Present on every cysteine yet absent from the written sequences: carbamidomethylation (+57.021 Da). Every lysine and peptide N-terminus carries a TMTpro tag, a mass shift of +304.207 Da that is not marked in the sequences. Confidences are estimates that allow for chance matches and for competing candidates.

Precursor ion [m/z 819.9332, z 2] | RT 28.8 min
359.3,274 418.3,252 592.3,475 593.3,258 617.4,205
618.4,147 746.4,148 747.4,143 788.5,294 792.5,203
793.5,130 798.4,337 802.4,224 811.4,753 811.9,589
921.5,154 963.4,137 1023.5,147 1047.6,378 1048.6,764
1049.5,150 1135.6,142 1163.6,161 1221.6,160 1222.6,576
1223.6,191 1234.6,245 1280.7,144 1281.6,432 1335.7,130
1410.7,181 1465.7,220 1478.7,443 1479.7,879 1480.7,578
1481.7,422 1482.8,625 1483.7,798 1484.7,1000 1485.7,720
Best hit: LSTASEETVQNR
Certainty: 90%
Next best: -
Elemental formula: C61[13C]7H116N18[15N]2O26; Calculated mass: 1637.8545 Da; Bond coverage: 3 of 11; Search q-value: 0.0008; Protein match: WD repeat-containing protein 62 (WDR62, O43379); Protein positions: 48-59; Taxon: Homo sapiens; Measured neutral mass: 1637.852 Da; Order not fixed by the main ion series: S2-E7, T8-V9, Q10-R12
Identified fragments:
359.3,274[?] 418.3,252[b1] 592.3,475[?] 593.3,258[?] 617.4,205[y5]
618.4,147[?] 746.4,148[y6 or b5-H2O] 747.4,143[?] 788.5,294[?] 792.5,203[?]
793.5,130[?] 798.4,337[?] 802.4,224[?] 811.4,753[prec-H2O²⁺] 811.9,589[prec-NH3²⁺]
921.5,154[?] 963.4,137[?] 1023.5,147[?] 1047.6,378[?] 1048.6,764[?]
1049.5,150[?] 1135.6,142[?] 1163.6,161[?] 1221.6,160[y11] 1222.6,576[b9]
1223.6,191[b9 isotope] 1234.6,245[?] 1280.7,144[?] 1281.6,432[?] 1335.7,130[?]
1410.7,181[?] 1465.7,220[?] 1478.7,443[?] 1479.7,879[?] 1480.7,578[?]
1481.7,422[?] 1482.8,625[?] 1483.7,798[?] 1484.7,1000[?] 1485.7,720[?]

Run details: Organism of origin: Homo sapiens. Sample conditions: strain: Ramos; material: cells; extract: streptavidin enrichment of probe-labelled proteins (protein-directed ABPP); method: TMT multiplex, MS3, Orbitrap; multiplexed conditions: DMSO or competitors FWG-1A, FWG-1B, FWG-2A, FWG-2B (50 µM, 3 h) followed by alkyne probes FWG-3A, FWG-3B, FWG-4A, FWG-4B (10 µM, 1 h); fraction: 04. The proteins were cleaved with trypsin. Fragmentation used: CID. Fragments were measured at unit resolution, so match them within 0.5 m/z.